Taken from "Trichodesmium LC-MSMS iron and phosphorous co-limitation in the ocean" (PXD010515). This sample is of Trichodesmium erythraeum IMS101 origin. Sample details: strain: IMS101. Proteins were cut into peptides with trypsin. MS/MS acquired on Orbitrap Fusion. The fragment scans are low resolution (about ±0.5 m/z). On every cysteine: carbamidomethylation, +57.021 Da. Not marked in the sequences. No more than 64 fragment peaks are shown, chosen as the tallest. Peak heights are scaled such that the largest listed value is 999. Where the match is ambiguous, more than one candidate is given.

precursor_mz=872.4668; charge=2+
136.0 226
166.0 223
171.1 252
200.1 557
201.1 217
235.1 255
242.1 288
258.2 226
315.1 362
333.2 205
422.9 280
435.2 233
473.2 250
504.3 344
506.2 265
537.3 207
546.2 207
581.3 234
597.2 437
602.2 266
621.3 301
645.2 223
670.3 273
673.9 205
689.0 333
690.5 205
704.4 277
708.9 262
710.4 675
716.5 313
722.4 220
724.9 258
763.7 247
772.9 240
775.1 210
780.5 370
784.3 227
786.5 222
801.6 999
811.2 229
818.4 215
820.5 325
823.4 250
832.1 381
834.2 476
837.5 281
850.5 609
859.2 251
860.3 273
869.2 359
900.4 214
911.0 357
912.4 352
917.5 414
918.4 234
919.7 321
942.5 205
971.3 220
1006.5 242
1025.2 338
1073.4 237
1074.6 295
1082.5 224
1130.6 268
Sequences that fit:
1. AQLTEAGHLLLTYGEK (prob. 0.99)
Modified residues: none; Chemical formula: C78H126N20O25; Monoisotopic mass: 1742.9203 Da; Mass error: -0.7 ppm; Bonds covered: 8 of 15; From protein: Transcriptional regulator, LysR family (Tery_2009, Q113R7); Position in protein: 60-75; Order not fixed by the main ion series: A1-Q2, T4-A6, H8-L9, T12-Y13, G14-K16
Assigned peaks: 710.4 is y6, 200.1 is b2, 597.2 is y5, 716.5 is y13 2+, 1130.6 is y10, 823.4 is y7, 772.9 is y14 2+, 1073.4 is y9, 136.0 is imm Y, 258.2 is y2-H2O, 537.3 is y9 2+, 333.2 is y3